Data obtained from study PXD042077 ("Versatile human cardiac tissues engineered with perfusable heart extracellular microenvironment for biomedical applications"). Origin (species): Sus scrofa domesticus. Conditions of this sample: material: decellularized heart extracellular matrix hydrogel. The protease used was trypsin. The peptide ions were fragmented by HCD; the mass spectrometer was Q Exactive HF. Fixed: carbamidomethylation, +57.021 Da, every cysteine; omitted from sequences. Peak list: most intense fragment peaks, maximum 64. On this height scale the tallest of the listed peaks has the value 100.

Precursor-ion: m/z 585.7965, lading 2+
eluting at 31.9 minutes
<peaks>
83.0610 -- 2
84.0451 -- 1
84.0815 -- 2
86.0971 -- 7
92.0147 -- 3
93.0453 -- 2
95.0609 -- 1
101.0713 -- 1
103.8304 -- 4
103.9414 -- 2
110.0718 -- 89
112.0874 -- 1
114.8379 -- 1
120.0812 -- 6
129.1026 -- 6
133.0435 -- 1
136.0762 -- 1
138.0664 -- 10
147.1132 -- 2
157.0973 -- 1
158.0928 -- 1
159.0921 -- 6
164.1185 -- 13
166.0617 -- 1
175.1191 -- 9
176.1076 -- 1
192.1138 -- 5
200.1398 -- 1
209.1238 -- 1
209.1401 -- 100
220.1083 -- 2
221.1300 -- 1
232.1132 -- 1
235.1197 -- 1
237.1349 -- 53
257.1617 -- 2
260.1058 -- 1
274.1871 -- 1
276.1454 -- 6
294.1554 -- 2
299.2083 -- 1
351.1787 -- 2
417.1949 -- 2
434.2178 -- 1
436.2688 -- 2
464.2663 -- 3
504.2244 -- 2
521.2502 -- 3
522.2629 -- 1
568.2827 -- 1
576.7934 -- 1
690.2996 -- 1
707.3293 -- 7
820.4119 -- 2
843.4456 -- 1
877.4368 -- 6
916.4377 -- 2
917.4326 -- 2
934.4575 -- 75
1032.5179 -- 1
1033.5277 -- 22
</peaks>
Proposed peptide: HVGGLWSCVR
Confidence: 0.99
Modifications: only the fixed ones; Elemental formula: C51H79N17O13S; Calculated mass: 1169.5764 Da; Precursor mass error: +1.7 ppm; Matched intensity: 86%; Backbone bonds with an ion: 9 of 9; Organism: Sus scrofa; Precursor neutral mass: 1169.578 Da
Assigned peaks: 86.0971 -> imm(L/I) | 110.0718 -> imm(H) | 112.0874 -> imm(R-NH3) | 129.1026 -> int VG-CO | 133.0435 -> imm(C(cam)) | 157.0973 -> int VG | 158.0928 -> y1-NH3 | 159.0921 -> imm(W) | 175.1191 -> y1 | 209.1401 -> a2 | 232.1132 -> int CV-CO | 237.1349 -> b2 | 257.1617 -> y2-NH3 | 260.1058 -> int CV | 274.1871 -> y2 | 276.1454 -> b3-H2O | 294.1554 -> b3 | 351.1787 -> b4 | 417.1949 -> y3-NH3 | 434.2178 -> y3 | 436.2688 -> a5 | 464.2663 -> b5 | 504.2244 -> y4-NH3 | 521.2502 -> y4 | 576.7934 -> prec-H2O(2+) | 690.2996 -> y5-NH3 | 707.3293 -> y5 | 820.4119 -> y6 | 877.4368 -> y7 | 916.4377 -> y8-H2O | 917.4326 -> y8-NH3 | 934.4575 -> y8 | 1033.5277 -> y9